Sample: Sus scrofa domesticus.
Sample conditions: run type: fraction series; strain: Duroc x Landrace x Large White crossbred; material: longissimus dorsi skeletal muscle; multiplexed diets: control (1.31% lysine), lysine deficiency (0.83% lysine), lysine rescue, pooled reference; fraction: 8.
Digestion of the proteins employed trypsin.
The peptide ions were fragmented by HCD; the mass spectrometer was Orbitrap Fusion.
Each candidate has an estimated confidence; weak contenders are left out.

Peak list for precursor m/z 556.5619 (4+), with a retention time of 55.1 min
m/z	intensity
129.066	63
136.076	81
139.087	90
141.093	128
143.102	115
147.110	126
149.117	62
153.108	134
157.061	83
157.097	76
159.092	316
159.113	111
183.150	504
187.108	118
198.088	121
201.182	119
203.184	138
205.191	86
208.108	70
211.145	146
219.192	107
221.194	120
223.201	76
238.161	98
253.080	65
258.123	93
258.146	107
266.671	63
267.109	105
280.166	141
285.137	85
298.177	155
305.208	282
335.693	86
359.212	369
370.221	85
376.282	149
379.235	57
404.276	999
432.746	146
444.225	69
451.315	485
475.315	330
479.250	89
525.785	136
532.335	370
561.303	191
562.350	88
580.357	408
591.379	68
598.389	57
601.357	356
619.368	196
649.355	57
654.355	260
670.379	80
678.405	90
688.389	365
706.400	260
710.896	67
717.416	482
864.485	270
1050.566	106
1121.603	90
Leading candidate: [+304.2054]-VAGSSPISVAWFHEK[+304.2054] 0.99
Mods: an iTRAQ 8-plex tag on the N-terminus and an iTRAQ 8-plex tag on K15 | Monoisotopic mass: 2222.2309 Da | Error: -5.6 ppm | Bonds covered: 13 of 14 | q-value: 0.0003
Ion assignments: 404.276 = b1 | 183.150 = PI-CO internal | 451.315 = y1 | 717.416 = y3 | 580.357 = y2 | 532.335 = b3 | 359.212 = y3²⁺ | 688.389 = b5-H2O | 601.357 = b4-H2O | 475.315 = b2 | 159.092 = immonium W | 864.485 = y4 | 654.355 = y8²⁺ | 706.400 = b5 | 619.368 = b4 | 561.303 = y6²⁺ | 298.177 = SPI internal | 376.282 = a1 | 211.145 = PI internal | 432.746 = y4²⁺ | 280.166 = SPI-H2O internal | 525.785 = y5²⁺ | 187.108 = SV internal | 159.113 = SV-CO internal | 258.146 = SVA internal | 1050.566 = y5 | 267.109 = HE internal | 258.123 = AW internal | 678.405 = a5 | 1121.603 = y6 | 562.350 = y2-H2O | 444.225 = SVAW internal | 710.896 = y9²⁺ | 129.066 = AG internal